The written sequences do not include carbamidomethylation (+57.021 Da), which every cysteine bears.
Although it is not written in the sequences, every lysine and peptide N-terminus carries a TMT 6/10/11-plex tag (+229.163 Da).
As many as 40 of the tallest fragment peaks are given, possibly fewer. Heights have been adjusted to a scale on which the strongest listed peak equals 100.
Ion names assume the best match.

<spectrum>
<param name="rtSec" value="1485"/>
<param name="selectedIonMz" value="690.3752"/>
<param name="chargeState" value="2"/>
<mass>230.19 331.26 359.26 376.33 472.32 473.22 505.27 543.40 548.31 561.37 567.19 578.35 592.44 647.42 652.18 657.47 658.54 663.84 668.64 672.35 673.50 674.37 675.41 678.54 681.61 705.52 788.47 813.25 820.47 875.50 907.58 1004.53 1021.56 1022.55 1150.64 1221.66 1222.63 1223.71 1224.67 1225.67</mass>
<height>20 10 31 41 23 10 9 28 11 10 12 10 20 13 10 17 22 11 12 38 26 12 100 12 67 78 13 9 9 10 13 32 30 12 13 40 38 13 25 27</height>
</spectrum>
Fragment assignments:
- 376.33: y1 +K
- 505.27: y2 +E
- 592.44: y3 +S
- 705.52: y4 +L
- 820.47: y5 +D
- 907.58: y6 +S
- 1021.56: y7 +N
- 359.26: b1 +E
- 675.41: b4 +NSD
- 788.47: b5 +L
- 875.50: b6 +S
- 1004.53: b7 +E
- 543.40: b3-NH3
- 331.26: a1
- 647.42: a4
- 681.61: p-H2O++
- 1022.55: y7 M+1
Match: ENSDLSEK, near certain
Mods: only the fixed ones; Molecular formula: C52[13C]8H100N12[15N]2O22; Theoretical neutral mass: 1378.7346 Da; Bonds covered: 7 of 7; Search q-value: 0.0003; Protein match: Centromere protein F (CENPF, P49454); Order taken from the database: none

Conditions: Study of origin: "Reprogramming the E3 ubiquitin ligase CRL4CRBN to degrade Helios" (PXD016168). The analysed material came from Homo sapiens. The study develops small-molecule molecular glues that reprogram the CRL4-CRBN E3 ligase to degrade the Treg transcription factor Helios. Global proteomics in Jurkat cells treated with DMSO (triplicate) or 1 µM of compound ALV1 or ALV2 for 4 hours assesses degradation selectivity, with all conditions multiplexed in one TMT 11-plex pool analysed as 24 fractions. Conditions of this sample: run type: fraction series; strain: Jurkat; material: cells; health: T-cell acute lymphoblastic leukemia cell line; time: 4 hours; tmt channels: vehicle (DMSO) x3, ALV1 1 µM, ALV2 1 µM; fraction: 23. The proteins had been digested by trypsin. MS instrument: Orbitrap Fusion Lumos | fragmentation: CID. Fragments were measured at unit resolution, so match them within 0.5 m/z.